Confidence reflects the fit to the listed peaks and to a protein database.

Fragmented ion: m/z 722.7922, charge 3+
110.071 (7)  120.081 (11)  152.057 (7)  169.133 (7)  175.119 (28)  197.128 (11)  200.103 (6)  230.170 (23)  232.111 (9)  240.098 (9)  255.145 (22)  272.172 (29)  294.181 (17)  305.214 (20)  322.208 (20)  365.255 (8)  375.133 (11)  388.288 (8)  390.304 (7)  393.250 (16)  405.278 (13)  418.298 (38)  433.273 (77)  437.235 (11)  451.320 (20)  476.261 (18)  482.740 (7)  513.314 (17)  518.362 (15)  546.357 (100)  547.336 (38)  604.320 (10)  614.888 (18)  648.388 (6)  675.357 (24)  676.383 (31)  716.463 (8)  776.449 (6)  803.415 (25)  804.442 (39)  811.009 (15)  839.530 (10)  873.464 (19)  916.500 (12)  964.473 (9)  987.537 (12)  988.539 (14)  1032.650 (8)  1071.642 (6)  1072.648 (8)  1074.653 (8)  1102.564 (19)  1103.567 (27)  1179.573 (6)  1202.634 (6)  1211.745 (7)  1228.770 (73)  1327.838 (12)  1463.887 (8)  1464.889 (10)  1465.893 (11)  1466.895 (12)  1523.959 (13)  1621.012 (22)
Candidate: [TMTpro]-QLPPVVPVSK[TMTpro]PGALR
Conf.: 99%
Mods: a TMTpro tag on the N-terminus and a TMTpro tag on K10
Theoretical neutral mass: 2165.3545 Da
Precursor mass error: +0.1 ppm
Share of listed intensity explained: 43%
Bonds covered: 8 of 14
Taxon: Homo sapiens
Precursor neutral mass: 2165.355 Da
Matched peaks: 175.119 [y(1)], 513.314 [y(5)], 1032.650 [y(7)], 1228.770 [y(9)], 614.888 [y(9)^2+], 1327.838 [y(10)], 1523.959 [y(12)], 1621.012 [y(13)], 811.009 [y(13)^2+], 433.273 [b(1)], 546.357 [b(2)], 839.530 [b(5)], 1211.745 [y(9)-17], 405.278 [a(1)], 518.362 [a(2)], 294.181 [int PPV], 393.250 [int PPVV], 716.463 [int PVSK[TMTpro]], 305.214 [tag ion]
Further peaks fit a co-eluting peptide: [TMTpro]-LEEQC[Carbamidomethyl]VDALQAQGFPR/3 at m/z 722.37, with 272.172 [y(2)], 476.261 [y(4)], 604.320 [y(5)], 675.357 [y(6)], 676.383 [b(3)], 803.415 [y(7)], 804.442 [b(4)], 916.500 [y(8)], 964.473 [b(5)], 987.537 [y(9)], 1102.564 [y(10)]

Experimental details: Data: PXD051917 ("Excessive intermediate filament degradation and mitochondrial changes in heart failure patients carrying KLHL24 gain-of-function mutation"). The sample derives from Homo sapiens. Proteins were cut into peptides with trypsin. Fragmentation: HCD; instrument: Orbitrap Exploris 480.